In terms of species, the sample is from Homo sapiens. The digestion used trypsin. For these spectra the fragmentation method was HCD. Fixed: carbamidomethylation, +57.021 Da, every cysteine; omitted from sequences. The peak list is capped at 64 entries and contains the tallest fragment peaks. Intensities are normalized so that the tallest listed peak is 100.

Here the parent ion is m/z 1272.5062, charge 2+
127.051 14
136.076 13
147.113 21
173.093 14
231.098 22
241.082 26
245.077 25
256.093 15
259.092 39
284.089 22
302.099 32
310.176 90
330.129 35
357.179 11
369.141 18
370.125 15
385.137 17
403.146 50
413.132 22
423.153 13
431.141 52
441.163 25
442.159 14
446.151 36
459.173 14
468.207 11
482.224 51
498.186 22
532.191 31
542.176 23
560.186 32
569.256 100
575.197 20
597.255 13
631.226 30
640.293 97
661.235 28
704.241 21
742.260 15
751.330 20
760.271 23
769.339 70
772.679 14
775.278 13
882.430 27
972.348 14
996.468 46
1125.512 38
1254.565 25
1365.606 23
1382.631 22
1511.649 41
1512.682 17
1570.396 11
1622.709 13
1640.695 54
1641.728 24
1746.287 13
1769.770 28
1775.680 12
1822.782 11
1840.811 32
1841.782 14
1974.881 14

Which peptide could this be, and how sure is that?
[+43.0058]-TEGDEEAEEEQEENLEASGDYK (99%)

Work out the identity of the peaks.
[(147.113, "y1+ +K"), (310.176, "y2+ +Y"), (482.224, "y4+ +GD"), (569.256, "y5+ +S"), (640.293, "y6+ +A"), (769.339, "y7+ +E"), (882.430, "y8+ +L"), (996.468, "y9+ +N"), (1125.512, "y10+ +E"), (1254.565, "y11+ +E"), (1382.631, "y12+ +Q"), (1511.649, "y13+ +E"), (1640.695, "y14+ +E"), (446.151, "b4+"), (575.197, "b5+ +E"), (704.241, "b6+ +E"), (775.278, "b7+ +A"), (1775.680, "b15+"), (751.330, "y7-H2O+"), (1365.606, "y12-NH3+"), (1622.709, "y14-H2O+"), (1822.782, "y16-H2O+"), (256.093, "b2-H2O+"), (231.098, "EE-CO internal"), (241.082, "EE-H2O internal"), (245.077, "DE internal"), (259.092, "EE internal"), (284.089, "EGD-H2O internal"), (302.099, "EGD internal"), (330.129, "EEA internal"), (357.179, "ENL internal"), (423.153, "SGDY internal"), (431.141, "EGDE internal"), (459.173, "EEAE internal"), (136.076, "imm Y")]